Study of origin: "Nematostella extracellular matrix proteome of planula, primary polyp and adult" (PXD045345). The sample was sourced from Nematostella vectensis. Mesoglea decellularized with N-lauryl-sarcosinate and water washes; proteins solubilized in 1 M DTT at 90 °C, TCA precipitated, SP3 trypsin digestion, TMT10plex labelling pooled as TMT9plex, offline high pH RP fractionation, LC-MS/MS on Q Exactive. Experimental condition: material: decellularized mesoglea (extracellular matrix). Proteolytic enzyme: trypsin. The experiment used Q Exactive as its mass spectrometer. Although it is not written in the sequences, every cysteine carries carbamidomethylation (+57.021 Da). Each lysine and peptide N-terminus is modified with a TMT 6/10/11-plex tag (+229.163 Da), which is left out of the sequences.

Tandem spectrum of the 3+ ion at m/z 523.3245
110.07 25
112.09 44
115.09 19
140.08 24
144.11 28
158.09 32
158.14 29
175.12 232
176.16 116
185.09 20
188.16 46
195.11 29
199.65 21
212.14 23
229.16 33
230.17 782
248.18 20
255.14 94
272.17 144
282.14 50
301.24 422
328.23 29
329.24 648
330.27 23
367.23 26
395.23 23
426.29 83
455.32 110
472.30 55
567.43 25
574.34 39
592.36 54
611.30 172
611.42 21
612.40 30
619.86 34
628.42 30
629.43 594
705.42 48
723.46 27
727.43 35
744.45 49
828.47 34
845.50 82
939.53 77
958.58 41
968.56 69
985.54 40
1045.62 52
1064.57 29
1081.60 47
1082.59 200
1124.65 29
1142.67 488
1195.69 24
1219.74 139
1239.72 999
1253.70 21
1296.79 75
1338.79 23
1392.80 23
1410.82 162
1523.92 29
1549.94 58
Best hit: VPPSITDKPR
Match confidence: 99%
Precursor error: +1.1 ppm
Matched intensity: 79%
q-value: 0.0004
Source protein: Cell adhesion molecule-related/down-regulated by oncogenes (V9GVF2)
Protein positions: 539-548
Species: Nematostella vectensis
Order not shown by the fragments: none
Peak identities: 175.12 (y1) | 272.17 (y2) | 629.43 (y3) | 744.45 (y4) | 845.50 (y5) | 958.58 (y6) | 1045.62 (y7) | 1142.67 (y8) | 1239.72 (y9) | 329.24 (b1) | 426.29 (b2) | 723.46 (b5) | 939.53 (b7) | 1296.79 (b8) | 158.09 (y1-NH3) | 255.14 (y2-NH3) | 611.42 (y3-H2O) | 612.40 (y3-NH3) | 727.43 (y4-NH3) | 828.47 (y5-NH3) | 1124.65 (y8-H2O) | 592.36 (b4-H2O) | 301.24 (a1) | 185.09 (PS internal) | 195.11 (PP internal) | 282.14 (PPS internal) | 395.23 (PPSI internal) | 455.32 (KP internal) | 574.34 (TDK internal) | 611.30 (PPSITD internal) | 112.09 (imm. R-NH3) | 230.17 (tag ion)